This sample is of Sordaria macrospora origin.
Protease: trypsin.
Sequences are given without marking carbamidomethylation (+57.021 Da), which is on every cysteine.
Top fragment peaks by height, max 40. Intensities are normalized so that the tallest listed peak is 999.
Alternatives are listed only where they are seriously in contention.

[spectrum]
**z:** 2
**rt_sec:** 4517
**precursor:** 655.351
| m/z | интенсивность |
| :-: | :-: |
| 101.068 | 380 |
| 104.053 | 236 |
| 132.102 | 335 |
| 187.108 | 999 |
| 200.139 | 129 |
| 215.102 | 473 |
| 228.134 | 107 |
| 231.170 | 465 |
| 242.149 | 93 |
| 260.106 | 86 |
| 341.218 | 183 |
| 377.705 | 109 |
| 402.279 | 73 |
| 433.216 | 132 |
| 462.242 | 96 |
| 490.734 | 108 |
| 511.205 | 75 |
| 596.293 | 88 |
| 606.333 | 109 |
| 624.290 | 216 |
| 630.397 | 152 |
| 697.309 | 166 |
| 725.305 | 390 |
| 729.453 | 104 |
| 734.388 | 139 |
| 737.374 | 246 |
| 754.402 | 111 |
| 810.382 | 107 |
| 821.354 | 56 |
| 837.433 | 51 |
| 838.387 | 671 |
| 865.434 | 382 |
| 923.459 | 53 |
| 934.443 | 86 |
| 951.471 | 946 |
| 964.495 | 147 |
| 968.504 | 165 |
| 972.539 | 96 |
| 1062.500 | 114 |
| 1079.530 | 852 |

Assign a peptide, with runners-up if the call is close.
* DVMQNHLLQVL (confidence 0.99)

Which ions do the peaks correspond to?
y(1)+ at 132.102 | y(2)+ at 231.170 | b(2)+ at 215.102 | b(6)+ at 725.305 | b(7)+ at 838.387 | b(8)+ at 951.471 | b(9)+ at 1079.530 | y(3)-H2O+ at 341.218 | b(7)-NH3+ at 821.354 | b(8)-NH3+ at 934.443 | b(9)-NH3+ at 1062.500 | a(2)+ at 187.108 | a(6)+ at 697.309 | int(QV-CO) at 200.139 | int(QV) at 228.134 | int(LQ) at 242.149 | int(MQ) at 260.106 | int(MQNH) at 511.205 | imm. M at 104.053